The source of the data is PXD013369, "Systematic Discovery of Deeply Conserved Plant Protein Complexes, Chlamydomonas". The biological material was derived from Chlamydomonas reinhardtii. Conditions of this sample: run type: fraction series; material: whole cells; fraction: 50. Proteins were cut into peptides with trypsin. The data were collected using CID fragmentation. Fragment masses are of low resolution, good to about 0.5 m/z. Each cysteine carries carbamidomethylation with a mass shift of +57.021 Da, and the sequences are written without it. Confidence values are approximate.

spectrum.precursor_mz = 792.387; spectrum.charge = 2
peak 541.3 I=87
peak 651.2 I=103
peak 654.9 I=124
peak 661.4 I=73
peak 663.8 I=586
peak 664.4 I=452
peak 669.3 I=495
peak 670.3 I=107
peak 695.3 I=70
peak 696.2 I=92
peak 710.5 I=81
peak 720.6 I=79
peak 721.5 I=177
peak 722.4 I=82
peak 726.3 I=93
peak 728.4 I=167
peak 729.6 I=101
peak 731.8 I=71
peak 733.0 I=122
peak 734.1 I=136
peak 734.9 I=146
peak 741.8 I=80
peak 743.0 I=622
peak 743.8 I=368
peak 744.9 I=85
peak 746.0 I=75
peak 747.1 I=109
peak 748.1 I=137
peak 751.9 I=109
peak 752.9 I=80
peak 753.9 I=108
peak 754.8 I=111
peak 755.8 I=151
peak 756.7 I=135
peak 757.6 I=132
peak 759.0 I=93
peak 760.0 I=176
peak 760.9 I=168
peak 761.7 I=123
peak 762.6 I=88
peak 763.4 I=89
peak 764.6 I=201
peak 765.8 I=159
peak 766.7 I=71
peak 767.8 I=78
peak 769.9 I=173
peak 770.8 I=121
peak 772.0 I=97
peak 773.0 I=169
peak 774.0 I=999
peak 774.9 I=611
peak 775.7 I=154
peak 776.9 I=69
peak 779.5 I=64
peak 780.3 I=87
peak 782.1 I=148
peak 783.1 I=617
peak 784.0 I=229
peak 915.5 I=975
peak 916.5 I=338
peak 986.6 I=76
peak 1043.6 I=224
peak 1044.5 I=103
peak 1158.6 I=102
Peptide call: AGEPADGAPATAAAASGAK
Probability correct: 0.99
Modifications: none | Chemical formula: C65H106N20O26 | Calculated mass: 1582.7587 Da | Backbone bonds with an ion: 6 of 18 | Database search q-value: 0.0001 | Order taken from the database: A1-G2, P4-A5, P9-K19
Interpreted peaks:
541.3: b6
651.2: b8-H2O
663.8: y16²⁺
669.3: b8
670.3: b8 M+1
728.4: y17²⁺
783.1: parent-H2O²⁺
915.5: y11
916.5: y11 M+1
986.6: y12
1043.6: y13
1044.5: y13 M+1
1158.6: y14